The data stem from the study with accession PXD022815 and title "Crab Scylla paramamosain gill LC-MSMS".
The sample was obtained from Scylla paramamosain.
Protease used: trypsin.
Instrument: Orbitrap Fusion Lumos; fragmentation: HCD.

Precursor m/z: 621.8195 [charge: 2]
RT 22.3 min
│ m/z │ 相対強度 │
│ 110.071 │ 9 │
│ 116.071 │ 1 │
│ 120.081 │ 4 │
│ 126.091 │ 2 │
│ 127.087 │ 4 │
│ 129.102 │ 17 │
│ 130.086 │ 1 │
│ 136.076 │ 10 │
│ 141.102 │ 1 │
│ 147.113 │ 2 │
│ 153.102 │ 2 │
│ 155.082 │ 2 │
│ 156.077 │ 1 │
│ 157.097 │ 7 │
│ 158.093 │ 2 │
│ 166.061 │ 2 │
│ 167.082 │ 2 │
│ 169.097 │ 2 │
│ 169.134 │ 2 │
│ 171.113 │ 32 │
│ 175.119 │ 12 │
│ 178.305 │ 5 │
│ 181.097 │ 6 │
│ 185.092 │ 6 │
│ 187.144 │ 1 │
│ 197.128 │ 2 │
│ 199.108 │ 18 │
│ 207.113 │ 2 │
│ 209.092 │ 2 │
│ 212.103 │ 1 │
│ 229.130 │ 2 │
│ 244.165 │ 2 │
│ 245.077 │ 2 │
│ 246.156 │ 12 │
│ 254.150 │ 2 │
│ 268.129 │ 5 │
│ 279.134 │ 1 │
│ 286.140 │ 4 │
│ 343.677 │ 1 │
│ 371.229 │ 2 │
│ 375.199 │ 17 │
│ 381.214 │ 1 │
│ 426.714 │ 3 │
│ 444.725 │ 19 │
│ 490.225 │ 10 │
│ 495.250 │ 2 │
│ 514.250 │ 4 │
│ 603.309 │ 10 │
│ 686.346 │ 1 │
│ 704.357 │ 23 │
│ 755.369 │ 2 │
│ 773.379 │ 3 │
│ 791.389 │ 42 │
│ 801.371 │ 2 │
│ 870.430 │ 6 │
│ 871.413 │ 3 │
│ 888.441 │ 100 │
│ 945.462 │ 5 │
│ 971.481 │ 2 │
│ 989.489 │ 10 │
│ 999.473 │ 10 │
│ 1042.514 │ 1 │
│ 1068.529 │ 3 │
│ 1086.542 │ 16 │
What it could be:
- GVPTPSTIDEAR, secure, 99%
Elemental formula: C52H87N15O20 | Calculated monoisotopic mass: 1241.6252 Da | Precursor mass error: -0.6 ppm | Protein match: Plasminogen receptor (KT) (O3P69_001704, A0AAW0UYX0) | Residues: 125-136 | Precursor neutral mass: 1241.624 Da | Specificity: one end was not made by the enzyme
Ions assigned:
129.102  a2
157.097  b2
158.093  y1-NH3
167.082  internal PS-H2O
169.134  internal VP-CO
171.113  internal PT-CO
175.119  y1
181.097  internal PT-H2O
185.092  internal PS
197.128  internal VP
199.108  internal PT
229.130  y2-NH3
245.077  internal DE
246.156  y2
254.150  b3
268.129  internal TPS-H2O
286.140  internal TPS
343.677  y6-H2O++
375.199  y3
444.725  y8++
490.225  y4
495.250  y9++
514.250  internal PSTID
603.309  y5
686.346  y6-H2O
704.357  y6
773.379  y7-H2O
791.389  y7
870.430  y8-H2O
871.413  y8-NH3
888.441  y8
971.481  y9-H2O
989.489  y9
1068.529  b11
1086.542  y10